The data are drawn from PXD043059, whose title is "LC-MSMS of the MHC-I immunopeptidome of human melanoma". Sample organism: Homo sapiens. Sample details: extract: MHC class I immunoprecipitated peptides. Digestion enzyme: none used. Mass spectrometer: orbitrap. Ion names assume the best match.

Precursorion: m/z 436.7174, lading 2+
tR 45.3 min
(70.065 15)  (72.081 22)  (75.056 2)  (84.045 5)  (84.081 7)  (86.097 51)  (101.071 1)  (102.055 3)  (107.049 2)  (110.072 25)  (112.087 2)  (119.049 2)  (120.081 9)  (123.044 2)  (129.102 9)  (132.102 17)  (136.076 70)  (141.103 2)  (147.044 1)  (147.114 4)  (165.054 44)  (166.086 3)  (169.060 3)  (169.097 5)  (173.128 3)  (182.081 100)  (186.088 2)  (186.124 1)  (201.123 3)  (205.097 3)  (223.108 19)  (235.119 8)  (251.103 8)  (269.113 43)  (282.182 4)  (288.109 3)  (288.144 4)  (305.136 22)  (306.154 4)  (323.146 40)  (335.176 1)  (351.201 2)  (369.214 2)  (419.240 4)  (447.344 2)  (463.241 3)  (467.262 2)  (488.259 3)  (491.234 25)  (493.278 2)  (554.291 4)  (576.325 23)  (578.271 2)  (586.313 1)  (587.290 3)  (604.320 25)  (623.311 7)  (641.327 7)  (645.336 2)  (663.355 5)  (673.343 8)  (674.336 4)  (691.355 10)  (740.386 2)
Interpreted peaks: 182.081 [y1]; 269.113 [y2]; 186.088 [b2]; 323.146 [b3]; 491.234 [b5]; 604.320 [b6]; 691.355 [b7]; 251.103 [y2-H2O]; 335.176 [y6-H2O(2+)]; 169.060 [b2-NH3]; 305.136 [b3-H2O]; 586.313 [b6-H2O]; 587.290 [b6-NH3]; 673.343 [b7-H2O]; 463.241 [a5]; 576.325 [a6]; 663.355 [a7]; 141.103 [int(PA-CO)]; 169.097 [int(PA)]; 173.128 [int(LS-CO)]; 201.123 [int(LS)]; 235.119 [int(HP)]; 282.182 [int(PAL)]; 306.154 [int(HPA)]; 369.214 [int(PALS)]; 419.240 [int(HPAL)]; 70.065 [imm. P]; 84.045 [imm. Q-NH3]; 86.097 [imm. L/I]; 101.071 [imm. Q]; 110.072 [imm. H]; 136.076 [imm. Y]
Candidate peptides:
1. GQHPALSY - 95%
PTMs: none
Formula: C39H57N11O12
Monoisotopic mass: 871.4188 Da
Precursor mass error: +1.6 ppm
Share of listed intensity explained: 73%
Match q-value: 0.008
Protein's organism: Homo sapiens
Measured neutral mass: 871.420 Da
Residues whose order the peaks leave open: G1-Q2, P4-A5